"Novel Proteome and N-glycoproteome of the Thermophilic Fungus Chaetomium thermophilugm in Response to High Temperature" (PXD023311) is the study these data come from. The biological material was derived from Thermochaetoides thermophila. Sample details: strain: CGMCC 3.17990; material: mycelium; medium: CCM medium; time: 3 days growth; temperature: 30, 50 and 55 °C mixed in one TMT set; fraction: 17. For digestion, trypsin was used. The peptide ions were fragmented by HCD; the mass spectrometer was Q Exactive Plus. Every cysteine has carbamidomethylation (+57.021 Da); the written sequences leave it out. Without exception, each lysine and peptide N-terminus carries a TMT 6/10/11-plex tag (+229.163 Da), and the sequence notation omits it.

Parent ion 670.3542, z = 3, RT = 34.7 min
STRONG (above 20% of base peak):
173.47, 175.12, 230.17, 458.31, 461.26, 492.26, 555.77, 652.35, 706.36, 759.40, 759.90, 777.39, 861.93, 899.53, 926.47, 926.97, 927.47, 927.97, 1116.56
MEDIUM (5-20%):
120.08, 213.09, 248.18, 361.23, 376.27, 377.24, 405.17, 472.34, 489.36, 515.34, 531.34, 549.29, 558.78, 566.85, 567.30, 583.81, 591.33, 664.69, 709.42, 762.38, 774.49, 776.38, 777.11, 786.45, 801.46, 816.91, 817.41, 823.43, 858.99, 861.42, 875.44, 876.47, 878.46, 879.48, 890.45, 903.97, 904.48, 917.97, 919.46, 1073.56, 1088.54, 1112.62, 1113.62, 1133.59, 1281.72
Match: FDVDAVPDLAQELGIR plus a sodium ion in place of a proton (+21.982 Da), site not determined
Confidence: 90%
Neutral mass: 2008.041 Da
Annotated peaks:
y1 175.12
y4 458.31
y7 786.45
y8 899.53
y10 1133.59
y10^2+ 567.30
y12^2+ 652.35
y14^2+ 759.40
y15^2+ 816.91
b1 377.24
b2 492.26
b3 591.33
b4 706.36
b5 777.39
b6 876.47
y10-NH3 1116.56
y10-NH3^2+ 558.78
internal AVPD(+21.98) 405.17
imm. F 120.08
intact tag 230.17
y14^2+ 13C 759.90
y15^2+ 13C 817.41